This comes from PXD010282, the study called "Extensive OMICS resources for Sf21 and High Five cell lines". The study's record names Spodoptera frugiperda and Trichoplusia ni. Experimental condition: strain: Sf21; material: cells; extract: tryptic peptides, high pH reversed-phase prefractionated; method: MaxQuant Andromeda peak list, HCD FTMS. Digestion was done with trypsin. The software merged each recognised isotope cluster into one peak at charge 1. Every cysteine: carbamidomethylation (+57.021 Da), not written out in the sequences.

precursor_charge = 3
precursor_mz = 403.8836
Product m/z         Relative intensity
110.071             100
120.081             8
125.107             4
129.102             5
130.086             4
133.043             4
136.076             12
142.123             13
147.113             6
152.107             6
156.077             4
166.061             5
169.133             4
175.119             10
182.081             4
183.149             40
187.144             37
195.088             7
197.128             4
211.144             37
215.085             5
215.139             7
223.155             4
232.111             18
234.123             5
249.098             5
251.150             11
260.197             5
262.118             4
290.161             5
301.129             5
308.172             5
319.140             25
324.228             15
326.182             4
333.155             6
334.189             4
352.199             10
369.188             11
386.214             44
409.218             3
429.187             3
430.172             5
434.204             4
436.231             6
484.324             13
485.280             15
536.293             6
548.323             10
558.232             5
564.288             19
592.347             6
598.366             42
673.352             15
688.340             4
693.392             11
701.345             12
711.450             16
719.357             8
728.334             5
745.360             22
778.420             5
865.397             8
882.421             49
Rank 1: LTLHGLQQHY
Estimated confidence: secure, 99%
Formula: C55H84N16O15
Calculated monoisotopic mass: 1208.6302 Da
Share of listed intensity explained: 40%
Bond coverage: 6 of 9
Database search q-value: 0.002
Source protein: RNA helicase (LOC118274820, A0A2H1VKS8)
Location: 255-264
Neutral mass: 1208.629 Da
Stretches of unproven order: L1-T2, L6-Q8
Peaks accounted for: 110.071 immonium H, 882.421 y7, 187.144 a2, 319.140 y2, 745.360 y6, 136.076 immonium Y, 352.199 int. TLH, 865.397 y7-NH3, 215.139 b2, 436.231 int. HGLQ, 430.172 y3-NH3, 301.129 y2-H2O, 308.172 int. LHG, 558.232 y4-NH3, 728.334 y6-NH3, 334.189 int. TLH-H2O, 688.340 y5, 197.128 b2-H2O, 182.081 y1, 409.218 int. TLHG, 429.187 y3-H2O